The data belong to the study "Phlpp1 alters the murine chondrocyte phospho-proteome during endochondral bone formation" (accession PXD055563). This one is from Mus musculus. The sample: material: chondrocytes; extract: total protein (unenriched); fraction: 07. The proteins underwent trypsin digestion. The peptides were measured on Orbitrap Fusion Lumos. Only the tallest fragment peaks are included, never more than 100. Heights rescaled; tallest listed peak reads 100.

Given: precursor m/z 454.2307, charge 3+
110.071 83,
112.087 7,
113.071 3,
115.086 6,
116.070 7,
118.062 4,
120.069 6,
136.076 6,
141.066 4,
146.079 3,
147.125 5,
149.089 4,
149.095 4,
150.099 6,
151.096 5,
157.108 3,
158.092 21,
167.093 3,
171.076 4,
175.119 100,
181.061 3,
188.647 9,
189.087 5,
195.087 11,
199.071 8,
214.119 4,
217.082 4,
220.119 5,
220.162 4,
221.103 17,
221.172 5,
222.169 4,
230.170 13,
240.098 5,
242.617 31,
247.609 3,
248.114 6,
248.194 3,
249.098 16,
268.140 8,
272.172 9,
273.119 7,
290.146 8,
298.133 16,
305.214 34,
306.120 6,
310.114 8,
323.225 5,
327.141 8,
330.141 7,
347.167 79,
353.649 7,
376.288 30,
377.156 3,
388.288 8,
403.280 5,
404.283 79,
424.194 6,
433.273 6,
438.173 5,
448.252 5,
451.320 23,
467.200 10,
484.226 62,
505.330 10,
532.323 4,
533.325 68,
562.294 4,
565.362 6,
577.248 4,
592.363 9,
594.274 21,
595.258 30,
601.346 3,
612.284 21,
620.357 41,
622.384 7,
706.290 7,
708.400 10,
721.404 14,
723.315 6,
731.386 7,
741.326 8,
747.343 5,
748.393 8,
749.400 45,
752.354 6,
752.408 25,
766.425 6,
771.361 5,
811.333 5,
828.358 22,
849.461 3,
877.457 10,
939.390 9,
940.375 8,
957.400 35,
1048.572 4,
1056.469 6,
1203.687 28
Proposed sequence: [TMTpro]-VESEQHGDR (confidence 99%)
Mods: a TMTpro tag on the N-terminus | Elemental formula: C49[13C]7H90N16[15N]2O21 | Monoisotopic mass: 1359.6703 Da | Precursor error: -0.1 ppm | Explained intensity: 71% | Cleavages seen: 8 of 8 | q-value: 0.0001 | Species: Mus musculus | Measured neutral mass: 1359.670 Da
Interpreted peaks: Imm-H (110.071) | Imm-R-NH3 (112.087) | y1-H2O (157.108) | y1-NH3 (158.092) | int(HG-CO) (167.093) | y1 (175.119) | int(ES-CO) (189.087) | int(HG) (195.087) | int(ES-H2O) (199.071) | int(ES) (217.082) | y4^2+ (242.617) | y2-NH3 (273.119) | y2 (290.146) | y5-NH3^2+ (298.133) | cleaved tag (305.214) | int(HGD) (310.114) | y3-NH3 (330.141) | y3 (347.167) | a1 (376.288) | b1 (404.283) | int(QHGD) (438.173) | y4-NH3 (467.200) | y4 (484.226) | a2 (505.330) | b2 (533.325) | a3 (592.363) | y5-H2O (594.274) | y5-NH3 (595.258) | y5 (612.284) | b3 (620.357) | a4 (721.404) | y6-H2O (723.315) | b4-H2O (731.386) | y6 (741.326) | b4 (749.400) | y7-NH3 (811.333) | y7 (828.358) | a5 (849.461) | b5 (877.457) | y8-H2O (939.390) | y8-NH3 (940.375) | y8 (957.400)